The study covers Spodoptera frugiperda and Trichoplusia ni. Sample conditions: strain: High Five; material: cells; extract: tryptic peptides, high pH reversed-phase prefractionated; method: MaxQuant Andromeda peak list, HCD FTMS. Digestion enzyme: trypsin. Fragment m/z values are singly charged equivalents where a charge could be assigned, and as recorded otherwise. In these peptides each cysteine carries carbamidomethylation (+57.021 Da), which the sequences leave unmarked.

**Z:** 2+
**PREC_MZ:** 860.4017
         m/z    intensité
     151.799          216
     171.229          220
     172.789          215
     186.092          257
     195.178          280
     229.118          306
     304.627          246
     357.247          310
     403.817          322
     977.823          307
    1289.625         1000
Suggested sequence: LDDSPTDLEDFDPLK
Confidence: 60%
Runners-up: other (confidence 40%)
Observed mass: 1718.789 Da
Ion assignments:
b2+: 229.12
y3+: 357.25
y11+: 1289.63